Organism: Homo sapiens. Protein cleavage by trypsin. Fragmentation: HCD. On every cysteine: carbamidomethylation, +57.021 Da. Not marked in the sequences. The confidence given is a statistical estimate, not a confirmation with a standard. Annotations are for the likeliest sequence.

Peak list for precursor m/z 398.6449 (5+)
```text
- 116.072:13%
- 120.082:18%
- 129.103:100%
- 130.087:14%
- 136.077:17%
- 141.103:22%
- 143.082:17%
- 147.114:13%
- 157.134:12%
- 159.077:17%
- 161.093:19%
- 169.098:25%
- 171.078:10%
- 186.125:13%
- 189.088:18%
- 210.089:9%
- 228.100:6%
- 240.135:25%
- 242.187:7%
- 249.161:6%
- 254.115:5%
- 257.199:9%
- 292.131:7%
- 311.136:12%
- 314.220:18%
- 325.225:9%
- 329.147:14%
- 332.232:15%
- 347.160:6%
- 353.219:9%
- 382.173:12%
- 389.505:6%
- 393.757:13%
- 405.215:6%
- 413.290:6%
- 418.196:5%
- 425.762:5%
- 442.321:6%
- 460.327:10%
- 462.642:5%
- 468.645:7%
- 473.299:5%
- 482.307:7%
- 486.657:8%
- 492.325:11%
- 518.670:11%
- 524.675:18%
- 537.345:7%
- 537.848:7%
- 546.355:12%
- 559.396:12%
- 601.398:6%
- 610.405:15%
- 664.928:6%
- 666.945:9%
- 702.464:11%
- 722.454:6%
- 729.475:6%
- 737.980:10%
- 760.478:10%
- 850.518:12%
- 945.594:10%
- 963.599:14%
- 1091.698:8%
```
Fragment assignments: y1 = 147.114, y3 = 332.232, y4 = 460.327, y5 = 559.396, y7 = 850.518, y7^2+ = 425.762, y8 = 963.599, y8^2+ = 482.307, y9 = 1091.698, y9^2+ = 546.355, y10^2+ = 610.405, y11^2+ = 666.945, y12^2+ = 702.464, y12^3+ = 468.645, y13^2+ = 737.980, y13^3+ = 492.325, y14^3+ = 524.675, b2 = 189.088, b4 = 347.160, b5 = 418.196, y1-H2O = 129.103, y1-NH3 = 130.087, y2-H2O = 257.199, y3-H2O = 314.220, y13-NH3^2+ = 729.475, b2-H2O = 171.078, b4-H2O = 329.147, a2 = 161.093, int. APA = 240.135, int. PAAI = 353.219, int. LYQ = 405.215, int. VKGK = 413.290, imm Y = 136.077
Top hit: TSTGAPAAIKKLYQVKGKK, probability 99%
Elemental formula: C90H157N25O25; Theoretical neutral mass: 1988.1782 Da; Mass error: +5.0 ppm; Source protein: Macrophage-capping protein (CAPG, P40121); Residues: 128-146; Neutral mass: 1988.188 Da